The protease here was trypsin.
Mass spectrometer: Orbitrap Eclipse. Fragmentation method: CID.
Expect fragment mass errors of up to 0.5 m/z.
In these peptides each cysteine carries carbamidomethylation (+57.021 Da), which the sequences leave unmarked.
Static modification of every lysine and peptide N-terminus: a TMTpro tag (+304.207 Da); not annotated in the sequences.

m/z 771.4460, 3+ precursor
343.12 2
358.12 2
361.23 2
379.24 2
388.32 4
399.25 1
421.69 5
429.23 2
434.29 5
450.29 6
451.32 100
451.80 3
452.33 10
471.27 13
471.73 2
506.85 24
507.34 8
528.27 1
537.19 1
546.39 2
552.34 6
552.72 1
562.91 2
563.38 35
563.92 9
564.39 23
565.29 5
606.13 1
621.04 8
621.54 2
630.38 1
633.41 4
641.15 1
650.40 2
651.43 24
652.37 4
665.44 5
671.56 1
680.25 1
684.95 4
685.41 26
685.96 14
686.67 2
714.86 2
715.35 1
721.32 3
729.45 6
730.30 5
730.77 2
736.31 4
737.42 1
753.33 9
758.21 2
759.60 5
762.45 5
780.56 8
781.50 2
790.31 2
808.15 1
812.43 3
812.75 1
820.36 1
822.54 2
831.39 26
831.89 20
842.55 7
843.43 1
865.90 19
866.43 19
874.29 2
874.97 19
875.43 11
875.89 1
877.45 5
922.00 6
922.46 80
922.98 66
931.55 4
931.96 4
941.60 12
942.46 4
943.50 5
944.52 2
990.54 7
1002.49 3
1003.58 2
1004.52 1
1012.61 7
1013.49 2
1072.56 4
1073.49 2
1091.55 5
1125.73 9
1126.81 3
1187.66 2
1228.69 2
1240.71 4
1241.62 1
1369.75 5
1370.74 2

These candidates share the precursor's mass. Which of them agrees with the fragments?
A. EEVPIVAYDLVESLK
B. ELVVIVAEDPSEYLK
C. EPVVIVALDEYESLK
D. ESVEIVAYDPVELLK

Candidate C: EPVVIVALDEYESLK. The matched b and y ions number 10 for A, 6 for B, 20 for C and 5 for D.

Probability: 99%
Matched peaks: y1 451.32, b6++ 471.27, b7++ 506.85, b8++ 563.38, y2 564.39, y2 iso1 565.29, b9++ 621.04, y3-H2O 633.41, y3 651.43, y3 iso1 652.37, b10++ 685.41, b4 729.45, y4-H2O 762.45, y4 780.56, y4 iso1 781.50, b12++ 831.39, b5 842.55, b5 iso1 843.43, b13-H2O++ 865.90, b13++ 874.97, b14-H2O++ 922.46, b6 941.60, b6 iso1 942.46, y5 943.50, y5 iso1 944.52, b7 1012.61, b7 iso1 1013.49, y6 1072.56, y6 iso1 1073.49, b8 1125.73, b8 iso1 1126.81, y7 1187.66, b9 1240.71, b9 iso1 1241.62, b10 1369.75, b10 iso1 1370.74